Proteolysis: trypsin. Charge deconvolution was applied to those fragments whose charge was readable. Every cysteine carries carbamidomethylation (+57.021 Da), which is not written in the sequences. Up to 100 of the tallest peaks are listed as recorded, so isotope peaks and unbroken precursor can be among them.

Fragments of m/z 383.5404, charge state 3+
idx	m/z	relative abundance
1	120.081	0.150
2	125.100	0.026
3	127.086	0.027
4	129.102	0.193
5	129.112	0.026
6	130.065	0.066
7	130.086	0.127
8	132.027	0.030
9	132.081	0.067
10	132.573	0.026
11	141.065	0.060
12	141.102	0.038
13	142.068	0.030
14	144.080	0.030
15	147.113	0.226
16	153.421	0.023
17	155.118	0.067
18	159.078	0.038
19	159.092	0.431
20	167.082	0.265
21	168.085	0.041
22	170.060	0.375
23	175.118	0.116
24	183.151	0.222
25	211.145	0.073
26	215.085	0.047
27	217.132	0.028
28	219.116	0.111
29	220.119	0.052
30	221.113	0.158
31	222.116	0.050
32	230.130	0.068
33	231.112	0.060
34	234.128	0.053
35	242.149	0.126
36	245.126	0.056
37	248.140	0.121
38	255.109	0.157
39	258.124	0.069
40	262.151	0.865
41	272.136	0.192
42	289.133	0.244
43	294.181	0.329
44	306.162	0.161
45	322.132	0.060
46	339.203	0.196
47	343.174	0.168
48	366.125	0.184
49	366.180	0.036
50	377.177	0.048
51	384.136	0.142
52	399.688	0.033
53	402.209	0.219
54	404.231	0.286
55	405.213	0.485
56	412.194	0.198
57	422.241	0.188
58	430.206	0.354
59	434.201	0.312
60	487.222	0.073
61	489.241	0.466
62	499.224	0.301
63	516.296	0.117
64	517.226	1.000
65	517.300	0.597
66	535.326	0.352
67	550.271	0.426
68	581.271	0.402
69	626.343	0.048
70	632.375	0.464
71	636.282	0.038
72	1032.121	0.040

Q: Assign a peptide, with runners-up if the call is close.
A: DRASSPIQFK
Match confidence: 99%

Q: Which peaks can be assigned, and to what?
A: imm(F) = 120.08 | y1-H2O = 129.10 | y1-NH3 = 130.09 | int AS-H2O = 141.07 | y1 = 147.11 | int AS = 159.08 | int PI-CO = 183.15 | int PI = 211.15 | int IQ = 242.15 | b2-NH3 = 255.11 | b2 = 272.14 | y2 = 294.18 | int PIQ = 339.20 | b3 = 343.17 | a4 = 402.21 | y3-H2O = 404.23 | y3-NH3 = 405.21 | b4-H2O = 412.19 | y3 = 422.24 | b4 = 430.21 | b5-H2O = 499.22 | y9²⁺ = 517.30 | y4 = 535.33 | y5 = 632.38

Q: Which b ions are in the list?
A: b2, b3 and b4.

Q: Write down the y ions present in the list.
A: y1, y2, y3, y4, y5 and y9.

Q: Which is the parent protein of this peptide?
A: SFRICE_030070 (LOC118281931, A0A2H1W4X7, Spodoptera frugiperda), residues 228 to 237; the same sequence is also encoded elsewhere (other genes: 1).

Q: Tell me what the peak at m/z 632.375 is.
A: The ion y5 accounts for m/z 632.375: the last 5 residues (PIQFK), charge 1+.